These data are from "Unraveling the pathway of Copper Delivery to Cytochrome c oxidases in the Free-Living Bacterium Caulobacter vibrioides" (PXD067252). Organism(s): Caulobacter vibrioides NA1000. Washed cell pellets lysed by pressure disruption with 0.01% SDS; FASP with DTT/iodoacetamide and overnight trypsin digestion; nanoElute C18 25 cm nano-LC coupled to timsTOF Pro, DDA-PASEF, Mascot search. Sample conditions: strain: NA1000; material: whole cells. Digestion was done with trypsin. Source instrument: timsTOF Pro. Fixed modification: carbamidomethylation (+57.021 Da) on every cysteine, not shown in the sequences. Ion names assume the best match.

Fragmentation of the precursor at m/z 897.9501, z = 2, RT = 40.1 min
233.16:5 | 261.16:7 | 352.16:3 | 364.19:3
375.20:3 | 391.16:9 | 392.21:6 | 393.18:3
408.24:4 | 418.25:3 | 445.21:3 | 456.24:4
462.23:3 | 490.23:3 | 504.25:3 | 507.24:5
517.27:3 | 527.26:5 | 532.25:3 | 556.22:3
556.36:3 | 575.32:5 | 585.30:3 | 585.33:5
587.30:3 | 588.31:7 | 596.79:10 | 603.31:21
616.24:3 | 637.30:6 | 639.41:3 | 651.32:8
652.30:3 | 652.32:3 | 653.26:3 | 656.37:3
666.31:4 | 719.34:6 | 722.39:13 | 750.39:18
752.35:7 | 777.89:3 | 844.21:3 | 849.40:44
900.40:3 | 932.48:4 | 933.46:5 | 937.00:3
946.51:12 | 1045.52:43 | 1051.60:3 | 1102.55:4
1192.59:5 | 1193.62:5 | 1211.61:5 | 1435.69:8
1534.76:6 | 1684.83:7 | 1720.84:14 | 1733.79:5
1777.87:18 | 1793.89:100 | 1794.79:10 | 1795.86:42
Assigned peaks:
392.21,y4+
507.24,y5+
752.35,y8+
849.40,y9+
1045.52,y11+
1192.59,y12+
596.79,y12++
1435.69,y15+
1534.76,y16+
261.16,b2+
603.31,b6+
750.39,b7+
946.51,b9+
652.32,y13-H2O++
585.30,b6-H2O+
233.16,a2+
575.32,a6+
722.39,a7+
391.16,int GGEF
Interpretation: FLVGGEFPVPTGSDTSGK (90%)
Mods: none
Molecular formula: C81H123N19O27
Theoretical neutral mass: 1793.8836 Da
Mass error: +1.2 ppm
Protein match: Outer membrane pilus secretion channel CpaC (cpaC, A0A0H3CC36)
Protein positions: 362-379
Protein's organism: Caulobacter vibrioides
Neutral mass: 1793.886 Da
Residues whose order the peaks leave open: F1-L2, G4-E6, P8-V9, T11-S13, T15-K18